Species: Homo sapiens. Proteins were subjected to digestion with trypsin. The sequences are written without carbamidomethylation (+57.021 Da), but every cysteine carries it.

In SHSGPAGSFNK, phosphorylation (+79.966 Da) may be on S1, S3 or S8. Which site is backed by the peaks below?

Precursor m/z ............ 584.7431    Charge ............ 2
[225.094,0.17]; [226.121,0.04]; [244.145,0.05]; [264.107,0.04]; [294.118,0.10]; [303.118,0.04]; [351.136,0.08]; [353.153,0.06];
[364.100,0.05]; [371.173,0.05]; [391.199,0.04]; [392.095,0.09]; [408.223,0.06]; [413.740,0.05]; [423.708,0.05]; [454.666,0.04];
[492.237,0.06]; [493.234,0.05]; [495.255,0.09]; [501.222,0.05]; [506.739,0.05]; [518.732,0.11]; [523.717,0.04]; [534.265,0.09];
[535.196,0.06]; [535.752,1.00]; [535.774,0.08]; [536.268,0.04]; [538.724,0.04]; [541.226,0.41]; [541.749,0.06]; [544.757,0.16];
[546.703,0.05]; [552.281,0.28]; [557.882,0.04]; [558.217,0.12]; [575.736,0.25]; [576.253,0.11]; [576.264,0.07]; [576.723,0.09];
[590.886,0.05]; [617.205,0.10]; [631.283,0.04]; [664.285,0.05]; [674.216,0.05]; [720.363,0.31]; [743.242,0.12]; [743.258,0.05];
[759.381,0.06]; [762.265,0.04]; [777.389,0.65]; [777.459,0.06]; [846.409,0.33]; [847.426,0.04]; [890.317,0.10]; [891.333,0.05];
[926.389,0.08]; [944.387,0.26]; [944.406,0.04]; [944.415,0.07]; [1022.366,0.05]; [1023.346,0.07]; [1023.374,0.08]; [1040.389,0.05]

The site turns out to be S3: SHS(+79.97)GPAGSFNK. Agreement with b2 at 225.094, y10²⁺ at 541.226 and y9 at 944.387 is found for S3 but not for S1. On the basis of y5 at 552.281, y7 at 720.363 and y8 at 777.389, the site that fits is S3, not S8.

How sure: 99%
Peaks accounted for: p-H3PO4²⁺ = 535.752; y8 = 777.389; y10²⁺ = 541.226; y9-H3PO4 = 846.409; y7 = 720.363; y5 = 552.281; y9 = 944.387; p-H2O²⁺ = 575.736; b2 = 225.094; b7-H3PO4 = 576.253; b6 = 617.205; b3-H3PO4 = 294.118; b9-H2O = 890.317; b3 = 392.095; y4 = 495.255; y5-H2O = 534.265; b4-H3PO4 = 351.136; y3 = 408.223; y10-H3PO4²⁺ = 492.237; y8-H2O = 759.381; a3 = 364.100; b10 = 1022.366; b8-H2O = 743.258; y9-H3PO4²⁺ = 423.708; b9²⁺ = 454.666; y3-NH3 = 391.199